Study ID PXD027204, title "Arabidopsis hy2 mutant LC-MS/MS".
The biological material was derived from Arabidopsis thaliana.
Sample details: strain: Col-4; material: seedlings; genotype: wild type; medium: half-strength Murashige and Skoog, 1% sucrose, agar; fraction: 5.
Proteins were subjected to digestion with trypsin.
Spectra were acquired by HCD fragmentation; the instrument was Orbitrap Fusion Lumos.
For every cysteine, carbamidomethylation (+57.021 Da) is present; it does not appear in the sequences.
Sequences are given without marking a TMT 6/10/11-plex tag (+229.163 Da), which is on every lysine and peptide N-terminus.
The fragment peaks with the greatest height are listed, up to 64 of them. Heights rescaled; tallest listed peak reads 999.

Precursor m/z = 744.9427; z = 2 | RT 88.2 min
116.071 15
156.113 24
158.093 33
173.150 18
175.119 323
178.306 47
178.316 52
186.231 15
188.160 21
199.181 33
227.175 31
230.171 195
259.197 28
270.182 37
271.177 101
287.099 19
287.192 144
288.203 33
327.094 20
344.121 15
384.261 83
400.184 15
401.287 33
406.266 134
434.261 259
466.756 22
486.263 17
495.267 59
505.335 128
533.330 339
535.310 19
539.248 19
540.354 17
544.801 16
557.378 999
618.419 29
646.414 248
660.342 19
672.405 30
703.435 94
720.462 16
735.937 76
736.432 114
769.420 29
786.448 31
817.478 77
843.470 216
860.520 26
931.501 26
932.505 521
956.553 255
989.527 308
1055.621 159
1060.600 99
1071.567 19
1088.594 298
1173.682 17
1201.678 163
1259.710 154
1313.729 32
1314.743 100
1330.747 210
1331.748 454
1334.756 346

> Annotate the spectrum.
175.119 (y1), 288.203 (y2), 401.287 (y3), 557.378 (y5), 672.405 (y6), 786.448 (y7), 843.470 (y8), 956.553 (y9), 1055.621 (y10), 287.192 (b1), 434.261 (b2), 533.330 (b3), 646.414 (b4), 703.435 (b5), 817.478 (b6), 932.505 (b7), 989.527 (b8), 1088.594 (b9), 1201.678 (b10), 158.093 (y1-17), 271.177 (y2-17), 384.261 (y3-17), 540.354 (y5-17), 769.420 (y7-17), 1071.567 (b9-17), 259.197 (a1), 406.266 (a2), 505.335 (a3), 618.419 (a4), 1060.600 (a9), 1173.682 (a10), 735.937 (precursor-18^2), 736.432 (precursor-17^2), 199.181 (internal LL-28), 227.175 (internal LL), 270.182 (internal VLG), 287.099 (internal GND), 344.121 (internal GNDG), 400.184 (internal LGND), 230.171 (whole tag)

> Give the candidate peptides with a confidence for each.
GFVLGNDGVLLR, high, 99%

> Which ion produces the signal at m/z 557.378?
The peak at m/z 557.378 is the ion y5, which here means the last 5 residues (GVLLR), charge 1+.

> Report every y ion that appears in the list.
y1, y2, y3, y5, y6, y7, y8, y9 and y10.